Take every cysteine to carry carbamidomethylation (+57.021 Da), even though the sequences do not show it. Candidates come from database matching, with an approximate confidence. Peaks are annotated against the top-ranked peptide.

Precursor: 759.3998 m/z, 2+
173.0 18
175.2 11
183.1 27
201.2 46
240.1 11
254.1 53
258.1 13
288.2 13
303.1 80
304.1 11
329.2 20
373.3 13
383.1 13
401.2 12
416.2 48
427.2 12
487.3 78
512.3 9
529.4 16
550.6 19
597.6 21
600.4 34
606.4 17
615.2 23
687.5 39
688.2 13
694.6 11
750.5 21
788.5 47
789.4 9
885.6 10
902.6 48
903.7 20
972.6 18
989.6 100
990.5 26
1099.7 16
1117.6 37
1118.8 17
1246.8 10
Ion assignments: 175.2 -> y1+ +R, 303.1 -> y3+ +GA, 416.2 -> y4+ +I, 487.3 -> y5+ +A, 600.4 -> y6+ +I, 687.5 -> y7+ +S, 788.5 -> y8+ +T, 902.6 -> y9+ +N, 989.6 -> y10+ +S, 1117.6 -> y11+ +Q, 1246.8 -> y12+ +E, 201.2 -> b2+ +LS, 401.2 -> b4+ +AE, 529.4 -> b5+ +Q, 885.6 -> y9-NH3+, 972.6 -> y10-NH3+, 1099.7 -> y11-H2O+, 550.6 -> y11-H2O++, 183.1 -> b2-H2O+, 254.1 -> b3-H2O+, 512.3 -> b5-NH3+, 173.0 -> a2+, 373.3 -> a4+, 750.5 -> precursor-H2O++, 789.4 -> y8+ M+1, 903.7 -> y9+ M+1, 990.5 -> y10+ M+1, 1118.8 -> y11+ M+1
Peptide call: LSAEQSNTSIAIGAR
P(correct): 0.99
Other possibilities: nothing close
PTMs: none; Backbone bonds with an ion: 12 of 14; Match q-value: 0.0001; Protein: Maltokinase (treS, A0A1S1P8L9); Residues: 725-739; Organism: Methylorubrum extorquens

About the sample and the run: The biological material was derived from Methylorubrum extorquens PA1. Sample details: strain: PA1; material: bacterial cells; setting: in planta (Arabidopsis thaliana phyllosphere). Digestion was done with trypsin. Instrument used: Orbitrap Fusion. Fragmentation used: HCD. Expect fragment mass errors of up to 0.5 m/z.